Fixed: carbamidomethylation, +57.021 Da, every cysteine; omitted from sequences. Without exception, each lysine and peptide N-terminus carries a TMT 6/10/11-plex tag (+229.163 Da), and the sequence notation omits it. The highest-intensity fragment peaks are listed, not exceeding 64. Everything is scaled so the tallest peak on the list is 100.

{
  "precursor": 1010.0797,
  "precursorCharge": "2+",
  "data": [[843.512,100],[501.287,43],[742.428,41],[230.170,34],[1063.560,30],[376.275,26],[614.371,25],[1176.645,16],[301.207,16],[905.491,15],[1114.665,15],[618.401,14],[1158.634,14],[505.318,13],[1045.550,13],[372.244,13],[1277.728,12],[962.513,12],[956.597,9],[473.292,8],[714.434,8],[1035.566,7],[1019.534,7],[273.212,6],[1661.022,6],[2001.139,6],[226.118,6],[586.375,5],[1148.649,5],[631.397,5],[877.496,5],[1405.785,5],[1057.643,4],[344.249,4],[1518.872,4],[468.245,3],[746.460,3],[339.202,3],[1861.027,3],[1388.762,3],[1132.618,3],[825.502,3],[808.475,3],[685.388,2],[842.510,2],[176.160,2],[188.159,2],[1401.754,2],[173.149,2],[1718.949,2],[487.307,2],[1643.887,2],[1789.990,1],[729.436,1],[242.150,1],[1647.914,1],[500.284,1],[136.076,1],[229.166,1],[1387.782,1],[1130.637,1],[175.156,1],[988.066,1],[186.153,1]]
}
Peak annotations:
376.28	y1 +K
505.32	y2 +E
618.40	y3 +L
746.46	y4 +Q
843.51	y5 +P
956.60	y6 +I
1057.64	y7 +T
1114.67	y8 +G
1277.73	y9 +Y
1405.79	y10 +Q
1518.87	y11 +L
1647.91	y12 +E
1718.95	y13 +A
301.21	b1 +A
372.24	b2 +A
501.29	b3 +E
614.37	b4 +L
742.43	b5 +Q
905.49	b6 +Y
962.51	b7 +G
1063.56	b8 +T
1176.65	b9 +I
1401.75	b11 +PQ
1643.89	b13 +LE
487.31	y2-H2O
729.44	y4-NH3
825.50	y5-H2O
1387.78	y10-H2O
1388.76	y10-NH3
1045.55	b8-H2O
1158.63	b9-H2O
273.21	a1
344.25	a2
473.29	a3
586.38	a4
714.43	a5
877.50	a6
1035.57	a8
1148.65	a9
226.12	int. PQ
242.15	int. LQ
339.20	int. IPQ
468.25	int. PQLE
136.08	imm Y
230.17	intact tag
First choice: AAELQYGTIPQLEK
Match confidence: 0.99
Next best: none
Modifications: only the fixed ones
Molecular formula: C86[13C]8H153N19[15N]2O27
Precursor mass error: -0.3 ppm
Protein match: Chaperone protein ClpB (clpB, Q99VB5)
Species: Staphylococcus aureus
Residues whose order the peaks leave open: none

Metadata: organism=Staphylococcus aureus. Proteins were digested with trypsin. Instrument used: Q Exactive.